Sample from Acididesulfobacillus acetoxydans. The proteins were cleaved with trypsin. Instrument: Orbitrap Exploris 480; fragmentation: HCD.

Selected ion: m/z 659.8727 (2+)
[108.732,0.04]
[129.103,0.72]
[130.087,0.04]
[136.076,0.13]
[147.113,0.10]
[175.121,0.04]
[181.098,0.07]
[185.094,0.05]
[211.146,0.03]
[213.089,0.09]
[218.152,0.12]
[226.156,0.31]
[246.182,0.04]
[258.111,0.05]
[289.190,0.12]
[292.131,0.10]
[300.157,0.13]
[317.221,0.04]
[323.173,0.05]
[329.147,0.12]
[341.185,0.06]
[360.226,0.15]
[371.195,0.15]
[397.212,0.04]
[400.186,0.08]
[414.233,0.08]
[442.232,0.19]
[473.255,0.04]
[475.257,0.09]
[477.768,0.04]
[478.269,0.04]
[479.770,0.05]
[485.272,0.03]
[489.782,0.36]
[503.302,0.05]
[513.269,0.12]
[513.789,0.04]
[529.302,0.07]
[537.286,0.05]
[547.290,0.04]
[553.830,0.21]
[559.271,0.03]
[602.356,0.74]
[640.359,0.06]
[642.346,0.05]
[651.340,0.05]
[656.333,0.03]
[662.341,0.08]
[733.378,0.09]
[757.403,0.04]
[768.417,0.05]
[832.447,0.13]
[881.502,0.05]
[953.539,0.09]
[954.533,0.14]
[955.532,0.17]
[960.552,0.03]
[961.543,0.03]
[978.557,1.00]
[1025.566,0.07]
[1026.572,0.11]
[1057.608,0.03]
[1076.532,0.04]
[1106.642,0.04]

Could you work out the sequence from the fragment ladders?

The precursor m/z of 659.8727 at charge 2+ translates to a neutral mass of 1317.731 Da.

Here is the y series, read from the C-terminus and starting from water plus a proton (19.018):
y1 147.113: +128.095 = K
y2 246.182: +99.069 = V
y3 317.221: +71.039 = A
y4 503.302: +186.081 = W
y5 640.359: +137.057 = H
y6 768.417: +128.058 = Q
y7 881.502: +113.085 = L/I
y8 978.557: +97.055 = P
y9 1106.642: +128.085 = K
Beyond the last y ion, up to the whole peptide (MH+): 212.10 = possibly D + P (order not shown)

The b ladder begins at 1.007 (a proton) and is read from the N-terminus:
b2 213.089: +212.082 = possibly D + P (order not shown)
b3 341.185: +128.096 = K

These singly charged ions give only part of the sequence: <gap 212.082>KPLQHWAVK. L = Leu or Ile.

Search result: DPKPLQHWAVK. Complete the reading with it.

The gap of 212.082 is DP, calculated 212.080.
Calculated mass 1317.719 Da; observed 1317.731 Da.

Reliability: 99%
Fragment ions:
978.56,y8
602.36,y10^2
129.10,y1-H2O
489.78,y8^2
226.16,internal-PK
553.83,y9^2
147.11,y1
733.38,internal-PLQHWA
213.09,b2
662.34,internal-PLQHW
341.19,b3
640.36,y5
185.09,a2
537.29,b9^2
503.30,y4
323.17,b3-H2O
768.42,y6
881.50,y7
246.18,y2
317.22,y3
130.09,y1-NH3
1106.64,y9
961.54,y8-NH3
211.15,internal-PL